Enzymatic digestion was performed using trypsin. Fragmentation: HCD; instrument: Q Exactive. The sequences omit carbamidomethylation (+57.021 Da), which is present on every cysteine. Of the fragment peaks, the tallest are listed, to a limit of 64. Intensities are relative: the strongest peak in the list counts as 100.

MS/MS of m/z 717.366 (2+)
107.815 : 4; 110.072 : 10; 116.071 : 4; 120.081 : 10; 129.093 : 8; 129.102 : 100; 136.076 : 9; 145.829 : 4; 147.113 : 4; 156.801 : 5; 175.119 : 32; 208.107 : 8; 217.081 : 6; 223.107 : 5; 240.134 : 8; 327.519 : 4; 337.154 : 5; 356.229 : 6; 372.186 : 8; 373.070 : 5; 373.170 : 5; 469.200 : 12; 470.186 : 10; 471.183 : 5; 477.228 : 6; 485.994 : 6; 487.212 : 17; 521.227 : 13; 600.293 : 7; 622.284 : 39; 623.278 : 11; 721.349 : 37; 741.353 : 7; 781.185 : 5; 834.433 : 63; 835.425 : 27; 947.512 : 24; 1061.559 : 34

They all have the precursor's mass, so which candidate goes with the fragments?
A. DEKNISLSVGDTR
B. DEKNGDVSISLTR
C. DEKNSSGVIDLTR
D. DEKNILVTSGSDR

DEKNILVTSGSDR, candidate D. b and y ions matched: 7 for A, 5 for B, 5 for C and 10 for D.

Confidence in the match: 99%
Annotated peaks: 834.433 = y8 | 622.284 = y6 | 721.349 = y7 | 1061.559 = y10 | 175.119 = y1 | 947.512 = y9 | 487.212 = b4 | 521.227 = y5 | 469.200 = b4-H2O | 470.186 = b4-NH3 | 372.186 = int EKN | 600.293 = b5 | 356.229 = int KNI | 217.081 = a2 | 373.170 = b3